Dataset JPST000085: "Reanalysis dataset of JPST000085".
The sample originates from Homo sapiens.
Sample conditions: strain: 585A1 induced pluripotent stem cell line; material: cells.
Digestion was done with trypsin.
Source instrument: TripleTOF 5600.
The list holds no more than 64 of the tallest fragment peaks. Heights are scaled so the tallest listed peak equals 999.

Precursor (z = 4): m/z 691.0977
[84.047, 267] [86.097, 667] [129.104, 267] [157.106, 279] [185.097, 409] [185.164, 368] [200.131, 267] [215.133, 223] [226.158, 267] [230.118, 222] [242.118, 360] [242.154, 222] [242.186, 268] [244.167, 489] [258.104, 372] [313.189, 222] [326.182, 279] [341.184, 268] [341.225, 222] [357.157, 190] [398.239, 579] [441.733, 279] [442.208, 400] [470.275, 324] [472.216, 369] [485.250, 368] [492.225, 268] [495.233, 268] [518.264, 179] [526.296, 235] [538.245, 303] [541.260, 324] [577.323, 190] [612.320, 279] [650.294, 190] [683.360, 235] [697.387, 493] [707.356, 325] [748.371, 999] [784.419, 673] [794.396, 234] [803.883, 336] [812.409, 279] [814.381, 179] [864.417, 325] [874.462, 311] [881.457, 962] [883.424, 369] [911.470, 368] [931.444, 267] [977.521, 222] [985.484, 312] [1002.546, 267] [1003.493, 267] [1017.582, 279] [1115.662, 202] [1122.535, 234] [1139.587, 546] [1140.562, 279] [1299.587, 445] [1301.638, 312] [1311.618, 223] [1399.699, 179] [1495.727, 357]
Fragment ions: y(3) +FYR (485.250), y(6) +LFE (874.462), y(8) +HQ (1139.587), y(9) +C(+57.02) (1299.587), y(9)(2+) (650.294), y(11) +PV (1495.727), y(11)(2+) (748.371), b(3) +VIQ (341.225), b(8) (911.470), y(7)-NH3 (985.484), y(8)-NH3 (1122.535), y(12)-H2O(2+) (803.883), a(2) (185.164), int QLFE (518.264), immonium L/I (86.097)
Plausible peptides:
1. VIQEPQSELLEPVC(+57.02)HQLFEFYR: 60%